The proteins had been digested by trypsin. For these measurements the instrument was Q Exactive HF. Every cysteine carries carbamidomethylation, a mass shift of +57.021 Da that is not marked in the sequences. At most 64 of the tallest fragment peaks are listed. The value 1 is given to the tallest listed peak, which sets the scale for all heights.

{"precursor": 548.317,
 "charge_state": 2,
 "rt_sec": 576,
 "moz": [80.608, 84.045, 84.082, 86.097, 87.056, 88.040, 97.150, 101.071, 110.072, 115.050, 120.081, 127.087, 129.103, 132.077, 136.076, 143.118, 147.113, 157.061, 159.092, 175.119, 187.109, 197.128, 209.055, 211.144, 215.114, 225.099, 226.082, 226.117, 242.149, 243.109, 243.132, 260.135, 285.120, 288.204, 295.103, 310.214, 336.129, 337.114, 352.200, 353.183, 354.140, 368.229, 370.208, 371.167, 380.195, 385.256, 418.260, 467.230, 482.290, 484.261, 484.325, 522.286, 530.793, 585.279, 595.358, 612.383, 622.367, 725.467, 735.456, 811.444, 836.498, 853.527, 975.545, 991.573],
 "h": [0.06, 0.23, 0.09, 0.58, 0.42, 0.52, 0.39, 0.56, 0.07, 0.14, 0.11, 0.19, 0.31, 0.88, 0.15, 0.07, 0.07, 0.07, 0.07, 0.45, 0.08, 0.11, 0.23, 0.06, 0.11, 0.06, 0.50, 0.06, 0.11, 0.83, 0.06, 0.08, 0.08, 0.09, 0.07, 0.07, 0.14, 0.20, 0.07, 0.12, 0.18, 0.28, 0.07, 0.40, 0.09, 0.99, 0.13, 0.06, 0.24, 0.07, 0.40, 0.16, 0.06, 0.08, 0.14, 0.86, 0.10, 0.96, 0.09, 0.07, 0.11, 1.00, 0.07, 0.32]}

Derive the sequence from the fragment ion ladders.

The precursor's neutral mass is 1094.619 Da, given m/z 548.317 and charge 2+.

Beginning at water plus a proton (19.018), read the y ions from the C-terminus:
y1 175.119: +156.101 = R
y2 288.204: +113.085 = L/I
y3 385.256: +97.052 = P
y4 484.325: +99.069 = V
y5 612.383: +128.058 = Q
y6 725.467: +113.084 = L/I
y7 853.527: +128.060 = Q
Difference between MH+ and the last y ion: 242.10 = tentatively N + Q, order unknown

b fragments, read from the N-terminus, starting with one proton (1.007):
b2 243.109: +242.102 = tentatively N + Q, order unknown
b3 371.167: +128.058 = Q

Sequence with mass gaps: <gap 242.102>QLQVPLR. Mass does not tell L from I, so L stands for either.

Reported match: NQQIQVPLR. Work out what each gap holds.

NQ weighs 242.102, for the gap of 242.102.
Total: 1094.620 Da calculated, 1094.619 Da from the precursor.

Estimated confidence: 99%
Identified fragments:
84.045  Imm-Q-NH3
86.097  Imm-L/I
87.056  a1
101.071  Imm-Q
175.119  y1
197.128  internal VP
211.144  internal PL
215.114  a2
225.099  b2-H2O
226.082  b2-NH3
242.149  internal QI
243.109  b2
288.204  y2
310.214  internal VPL
354.140  b3-NH3
368.229  y3-NH3
370.208  internal QQI
371.167  b3
385.256  y3
467.230  b4-NH3
484.325  y4
595.358  y5-NH3
612.383  y5
725.467  y6
836.498  y7-NH3
853.527  y7